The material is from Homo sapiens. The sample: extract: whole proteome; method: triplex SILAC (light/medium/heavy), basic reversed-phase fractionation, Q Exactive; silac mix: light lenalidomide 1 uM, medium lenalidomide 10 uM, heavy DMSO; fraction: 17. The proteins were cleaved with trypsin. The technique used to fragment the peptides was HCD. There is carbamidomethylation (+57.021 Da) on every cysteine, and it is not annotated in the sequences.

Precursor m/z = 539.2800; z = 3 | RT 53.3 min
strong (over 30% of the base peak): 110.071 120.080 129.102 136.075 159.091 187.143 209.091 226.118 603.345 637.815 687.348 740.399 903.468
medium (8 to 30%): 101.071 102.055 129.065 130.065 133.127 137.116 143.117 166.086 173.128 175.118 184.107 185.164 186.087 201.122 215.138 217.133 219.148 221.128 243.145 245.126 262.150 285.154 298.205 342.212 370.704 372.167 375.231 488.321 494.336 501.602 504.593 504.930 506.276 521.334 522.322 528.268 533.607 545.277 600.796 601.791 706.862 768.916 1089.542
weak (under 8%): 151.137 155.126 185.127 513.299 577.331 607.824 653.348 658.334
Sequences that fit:
1) NKVGQWYHDILSR, probability 99%
Molecular formula: C73H110N22O20
Protein's organism: Homo sapiens
Residues the ladder does not order: N1-K2, G4-Q5
Assignments: 637.815 y10^2; 687.348 y11^2; 740.399 y6; 136.075 Y immonium; 603.345 y5; 110.071 H immonium; 903.468 y7; 226.118 b2-NH3; 159.091 W immonium; 101.071 Q immonium; 488.321 y4; 243.145 b2; 545.277 y8^2; 533.607 precursor-NH3^3; 342.212 b3; 186.087 int. GQ; 175.118 y1; 370.704 y6^2; 375.231 y3; 1089.542 y8; 262.150 y2; 285.154 int. VGQ; 201.122 int. LS; 600.796 y9-NH3^2; 372.167 int. GQW; 173.128 int. LS-CO; 245.126 y2-NH3